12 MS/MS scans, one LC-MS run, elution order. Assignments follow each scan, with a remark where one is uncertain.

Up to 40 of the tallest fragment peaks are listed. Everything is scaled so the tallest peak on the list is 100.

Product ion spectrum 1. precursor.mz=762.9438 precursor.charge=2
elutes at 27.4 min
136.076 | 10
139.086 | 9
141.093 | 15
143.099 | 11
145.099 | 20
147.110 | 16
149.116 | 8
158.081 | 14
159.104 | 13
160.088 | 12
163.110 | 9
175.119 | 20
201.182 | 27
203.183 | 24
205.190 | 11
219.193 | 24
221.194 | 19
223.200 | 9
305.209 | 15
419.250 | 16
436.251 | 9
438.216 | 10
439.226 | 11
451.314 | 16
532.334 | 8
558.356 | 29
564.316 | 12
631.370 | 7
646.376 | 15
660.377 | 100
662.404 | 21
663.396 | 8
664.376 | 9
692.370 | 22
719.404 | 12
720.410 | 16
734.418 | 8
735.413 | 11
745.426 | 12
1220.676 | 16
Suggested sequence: (+304.21)-NLNVAEEK(+304.21) - 25%
Measured neutral mass: 1523.873 Da
Peak labels: b1 419.250, y1 451.314, b2 532.334, b3 646.376, y3-17 692.370

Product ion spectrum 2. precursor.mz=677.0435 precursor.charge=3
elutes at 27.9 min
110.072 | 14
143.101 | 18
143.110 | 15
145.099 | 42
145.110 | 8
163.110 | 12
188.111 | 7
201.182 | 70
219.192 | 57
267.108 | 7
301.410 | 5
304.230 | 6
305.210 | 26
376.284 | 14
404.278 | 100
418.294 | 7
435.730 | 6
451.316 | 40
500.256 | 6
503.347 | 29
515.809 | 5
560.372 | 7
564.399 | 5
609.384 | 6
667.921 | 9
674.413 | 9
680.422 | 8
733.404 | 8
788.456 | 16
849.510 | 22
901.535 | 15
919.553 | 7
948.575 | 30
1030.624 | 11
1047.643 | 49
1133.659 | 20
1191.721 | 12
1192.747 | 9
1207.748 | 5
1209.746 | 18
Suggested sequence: (+304.21)-LN(+0.98)EAHEPGPVASAK(+304.21) - 75%
Measured neutral mass: 2028.109 Da
Peak labels: H immonium 110.072, whole tag 305.210, b1 418.294, b5^2+ 435.730, y1 451.316, b6^2+ 500.256, y8^2+ 515.809, y3 609.384, y4 680.422, b4 733.404, y8 1030.624

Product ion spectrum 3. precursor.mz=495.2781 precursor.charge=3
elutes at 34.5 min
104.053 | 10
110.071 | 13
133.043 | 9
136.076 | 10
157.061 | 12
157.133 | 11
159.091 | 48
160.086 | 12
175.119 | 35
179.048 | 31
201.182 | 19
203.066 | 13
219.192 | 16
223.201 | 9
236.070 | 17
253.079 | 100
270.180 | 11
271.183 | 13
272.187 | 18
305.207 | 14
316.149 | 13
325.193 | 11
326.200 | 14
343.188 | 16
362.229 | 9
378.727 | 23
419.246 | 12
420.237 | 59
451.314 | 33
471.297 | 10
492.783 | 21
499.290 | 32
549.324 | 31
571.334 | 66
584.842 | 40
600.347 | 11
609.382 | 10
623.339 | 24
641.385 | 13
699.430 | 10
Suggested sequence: SDLAIIDRPNTLR - 99%
Formula: C63H110N20O21; Backbone bonds with an ion: 7 of 12; Measured neutral mass: 1482.812 Da
Peak labels: y1 175.119, b2 203.066, b3 316.149, y6^2+ 378.727, y8^2+ 492.783, y9^2+ 549.324, y10^2+ 584.842, y5 600.347, y11^2+ 641.385

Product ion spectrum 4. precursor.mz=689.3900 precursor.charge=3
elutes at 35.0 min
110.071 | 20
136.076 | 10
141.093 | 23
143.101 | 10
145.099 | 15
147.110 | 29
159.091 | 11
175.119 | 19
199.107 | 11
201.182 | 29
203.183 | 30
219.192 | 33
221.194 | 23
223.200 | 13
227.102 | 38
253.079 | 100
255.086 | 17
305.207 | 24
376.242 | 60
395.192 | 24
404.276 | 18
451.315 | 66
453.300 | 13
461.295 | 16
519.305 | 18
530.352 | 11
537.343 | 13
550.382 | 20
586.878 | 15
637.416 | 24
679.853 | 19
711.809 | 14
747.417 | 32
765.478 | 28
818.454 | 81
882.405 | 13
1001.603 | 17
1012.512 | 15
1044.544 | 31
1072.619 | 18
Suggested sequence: (+304.21)-VDVE(+14.02)GPEVSAGASVK(+304.21) - 45%; alternatively (+304.21)-VDVEGPE(+14.02)VSAGASVK(+304.21) - 10%
The site of the modification is ambiguous.
Measured neutral mass: 2065.148 Da
Peak labels for the leading candidate: b1 404.276, y1 451.315, b2 519.305, y2 550.382, y3 637.416, y5 765.478, b5 818.454, b7 1044.544

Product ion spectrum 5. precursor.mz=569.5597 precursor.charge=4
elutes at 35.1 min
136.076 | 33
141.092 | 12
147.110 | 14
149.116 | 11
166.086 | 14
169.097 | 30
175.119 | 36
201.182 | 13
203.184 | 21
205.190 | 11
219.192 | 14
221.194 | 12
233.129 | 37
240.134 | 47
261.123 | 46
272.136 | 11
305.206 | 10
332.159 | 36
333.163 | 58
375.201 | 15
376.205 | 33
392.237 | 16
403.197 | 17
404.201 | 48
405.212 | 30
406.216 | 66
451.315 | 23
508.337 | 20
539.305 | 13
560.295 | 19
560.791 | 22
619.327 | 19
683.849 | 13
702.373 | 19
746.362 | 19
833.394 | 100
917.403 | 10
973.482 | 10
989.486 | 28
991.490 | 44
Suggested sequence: (+304.21)-RTDIFGAGDEETGIGK(+304.21) at M+1 - 75%
Measured neutral mass: 2274.210 Da (M+1 peak)
Peak labels: y1 451.315, y2 508.337, b9^2+ 619.327, b10^2+ 683.849

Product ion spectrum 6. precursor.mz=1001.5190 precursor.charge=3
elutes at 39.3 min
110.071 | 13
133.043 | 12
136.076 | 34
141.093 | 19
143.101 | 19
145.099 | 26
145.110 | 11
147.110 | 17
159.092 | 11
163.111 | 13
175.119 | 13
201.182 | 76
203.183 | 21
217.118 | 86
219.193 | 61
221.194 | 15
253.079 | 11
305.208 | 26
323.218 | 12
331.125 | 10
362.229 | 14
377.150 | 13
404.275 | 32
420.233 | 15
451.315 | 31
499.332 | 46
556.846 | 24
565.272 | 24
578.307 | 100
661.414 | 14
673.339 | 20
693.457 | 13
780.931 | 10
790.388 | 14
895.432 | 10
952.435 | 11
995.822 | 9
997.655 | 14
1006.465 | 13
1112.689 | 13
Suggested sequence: (+304.21)-GTDPDTDSYSVFWDN(+0.98)NK(+304.21)K(+304.21) - 80%
Measured neutral mass: 3001.535 Da
Peak labels: Y immonium 136.076, W immonium 159.092, b1 362.229, y1 451.315, y3^2+ 499.332, y4^2+ 556.846, b3 578.307, y7^2+ 780.931, b5 790.388, parent-17^3+ 995.822, y3 997.655, b7 1006.465, y4 1112.689

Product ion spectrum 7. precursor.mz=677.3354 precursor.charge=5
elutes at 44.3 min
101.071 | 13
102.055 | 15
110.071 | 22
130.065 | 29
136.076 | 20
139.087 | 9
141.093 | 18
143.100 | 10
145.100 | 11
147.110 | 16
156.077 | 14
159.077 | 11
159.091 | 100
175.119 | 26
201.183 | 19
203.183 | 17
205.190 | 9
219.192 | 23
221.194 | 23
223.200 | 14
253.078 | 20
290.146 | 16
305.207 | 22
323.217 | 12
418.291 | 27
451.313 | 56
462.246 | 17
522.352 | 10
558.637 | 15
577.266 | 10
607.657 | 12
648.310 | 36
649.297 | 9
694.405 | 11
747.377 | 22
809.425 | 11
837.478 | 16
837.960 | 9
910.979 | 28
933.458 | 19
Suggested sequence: (+304.21)-HLTSRPHLGGTETEWEN(+0.98)AQWVADTWR - 35%; alternatively (+304.21)-HLTSRPHLGGTETEWENAQWVADTWR at M+1 - 35%; alternatively (+304.21)-HLTSRPHLGGTETEWENAQ(+0.98)WVADTWR - 15%
The 1 Da shift has two readings: isotope or deamidation.
Measured neutral mass: 3381.641 Da
Peak labels for the leading candidate: Q immonium 101.071, E immonium 102.055, H immonium 110.071, W immonium 159.091, y1 175.119, y3 462.246, b14^3+ 607.657, y5 648.310, y6 747.377, b14^2+ 910.979, y7 933.458

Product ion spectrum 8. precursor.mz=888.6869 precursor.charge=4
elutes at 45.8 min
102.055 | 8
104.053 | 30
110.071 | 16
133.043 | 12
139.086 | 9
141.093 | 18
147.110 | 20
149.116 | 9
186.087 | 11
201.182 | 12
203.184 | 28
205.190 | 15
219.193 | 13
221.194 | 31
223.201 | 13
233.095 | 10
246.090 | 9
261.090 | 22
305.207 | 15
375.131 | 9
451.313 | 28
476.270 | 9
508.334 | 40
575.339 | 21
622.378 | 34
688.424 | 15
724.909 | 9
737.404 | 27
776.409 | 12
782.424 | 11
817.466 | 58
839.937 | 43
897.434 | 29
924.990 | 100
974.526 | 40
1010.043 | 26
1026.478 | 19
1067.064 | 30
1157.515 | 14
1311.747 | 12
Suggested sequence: (+304.21)-GNVLEPQGIVHDDVAVANMEMEC(+57.02)DNGK(+304.21) at M+2 - 98%
Formula: C134[13C]14H241N41[15N]2O51S3; Backbone bonds with an ion: 19 of 26; Measured neutral mass: 3550.718 Da (M+2 peak)
Peak labels: E immonium 102.055, M immonium 104.053, H immonium 110.071, C(cam) immonium 133.043, internal QG 186.087, internal ME-28 233.095, internal NM 246.090, internal ME 261.090, internal NME 375.131, y1 451.313, b2 476.270, y2 508.334, b3 575.339, y3 622.378, b4 688.424, b11^2+ 724.909, y4 737.404, b12^2+ 782.424, b5 817.466, b13^2+ 839.937, y5 897.434, b15^2+ 924.990, b16^2+ 974.526, b17^2+ 1010.043, y6 1026.478, b18^2+ 1067.064, y7 1157.515, b10 1311.747

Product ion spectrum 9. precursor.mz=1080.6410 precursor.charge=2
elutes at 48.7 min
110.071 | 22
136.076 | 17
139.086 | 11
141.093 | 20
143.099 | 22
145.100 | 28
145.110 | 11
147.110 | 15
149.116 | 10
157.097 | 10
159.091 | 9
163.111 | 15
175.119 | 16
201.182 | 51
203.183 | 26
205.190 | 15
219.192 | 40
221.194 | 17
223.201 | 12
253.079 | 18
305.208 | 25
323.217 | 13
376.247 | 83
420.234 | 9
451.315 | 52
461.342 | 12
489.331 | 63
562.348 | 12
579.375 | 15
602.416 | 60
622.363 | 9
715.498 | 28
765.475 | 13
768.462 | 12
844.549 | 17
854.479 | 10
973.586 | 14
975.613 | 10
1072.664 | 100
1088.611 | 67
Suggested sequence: (+304.21)-ALLLEEDPPLSVQK(+304.21) - 99%
Formula: C84[13C]14H166N22[15N]2O29; Backbone bonds with an ion: 11 of 13; Measured neutral mass: 2159.267 Da
Peak labels: b1 376.247, y1 451.315, a2 461.342, b2 489.331, y2-17 562.348, y2 579.375, b3 602.416, b4 715.498, y4 765.475, b5 844.549, b6 973.586, y6 975.613, y7 1072.664, b7 1088.611

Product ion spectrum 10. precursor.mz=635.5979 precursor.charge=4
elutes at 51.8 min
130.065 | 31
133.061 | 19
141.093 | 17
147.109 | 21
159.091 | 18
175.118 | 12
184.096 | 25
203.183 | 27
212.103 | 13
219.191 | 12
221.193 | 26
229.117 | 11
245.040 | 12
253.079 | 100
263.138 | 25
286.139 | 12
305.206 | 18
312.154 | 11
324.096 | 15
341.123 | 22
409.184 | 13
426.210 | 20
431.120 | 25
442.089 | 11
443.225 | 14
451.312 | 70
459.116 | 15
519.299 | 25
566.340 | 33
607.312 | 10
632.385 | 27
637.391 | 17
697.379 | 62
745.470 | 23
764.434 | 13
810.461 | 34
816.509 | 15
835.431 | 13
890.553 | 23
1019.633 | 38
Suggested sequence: VHQELLDIQQIVQDHQVLIDR - 55%
Measured neutral mass: 2538.362 Da
Peak labels: y1 175.118, b5 607.312, b7 835.431

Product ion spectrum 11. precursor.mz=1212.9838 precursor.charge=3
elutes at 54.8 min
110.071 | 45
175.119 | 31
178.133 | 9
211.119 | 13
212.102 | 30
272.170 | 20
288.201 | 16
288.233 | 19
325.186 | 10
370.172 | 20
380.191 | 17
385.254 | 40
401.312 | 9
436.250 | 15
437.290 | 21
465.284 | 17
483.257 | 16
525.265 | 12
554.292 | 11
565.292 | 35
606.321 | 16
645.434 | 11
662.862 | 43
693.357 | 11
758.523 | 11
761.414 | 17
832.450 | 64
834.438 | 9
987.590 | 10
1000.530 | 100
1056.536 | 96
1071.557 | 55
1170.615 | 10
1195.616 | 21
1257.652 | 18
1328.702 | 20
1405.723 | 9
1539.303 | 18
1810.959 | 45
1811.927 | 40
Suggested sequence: (+304.21)-MEPVAPAPNLAEVSVP(+15.99)GSQIASVAPNAFADLPR at M+1 - 90%
Formula: C154[13C]7H259N42[15N]O50S; Backbone bonds with an ion: 12 of 32; Measured neutral mass: 3635.930 Da (M+1 peak)
Peak labels: y1 175.119, internal PN 212.102, y2 272.170, internal PNL 325.186, internal PAPN 380.191, y3 385.254, b1 436.250, y4-17 483.257, internal PNLAE 525.265, y5-17 554.292, b2 565.292, b4 761.414, b5 832.450, b7 1000.530, y10 1071.557, y11 1170.615, y12 1257.652, y13 1328.702

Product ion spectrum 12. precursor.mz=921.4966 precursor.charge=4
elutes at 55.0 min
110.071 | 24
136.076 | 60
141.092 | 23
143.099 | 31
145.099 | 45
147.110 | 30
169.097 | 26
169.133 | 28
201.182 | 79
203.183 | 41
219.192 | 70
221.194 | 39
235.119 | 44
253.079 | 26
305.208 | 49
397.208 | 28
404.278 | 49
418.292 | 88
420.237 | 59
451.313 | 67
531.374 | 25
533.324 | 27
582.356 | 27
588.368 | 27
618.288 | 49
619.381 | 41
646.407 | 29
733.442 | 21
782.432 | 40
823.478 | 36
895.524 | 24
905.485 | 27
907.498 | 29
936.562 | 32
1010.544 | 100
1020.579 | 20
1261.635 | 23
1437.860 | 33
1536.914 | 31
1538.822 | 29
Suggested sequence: (+304.21)-LSNYLDPVGELQWNK(+304.21)PIVDGFAPHTTY - 60%
Measured neutral mass: 3681.957 Da
Peak labels: H immonium 110.071, Y immonium 136.076, b1 418.292, y5 618.288, b3 619.381, b4 782.432, b5 895.524, b6 1010.544

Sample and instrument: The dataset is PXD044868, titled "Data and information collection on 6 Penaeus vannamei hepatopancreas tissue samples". The sample comes from Penaeus vannamei. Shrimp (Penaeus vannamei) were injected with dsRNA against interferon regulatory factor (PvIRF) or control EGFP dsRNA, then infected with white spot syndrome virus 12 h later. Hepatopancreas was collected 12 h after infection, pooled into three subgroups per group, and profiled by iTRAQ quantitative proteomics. Proteins were digested with trypsin. The spectra were recorded on Q Exactive HF.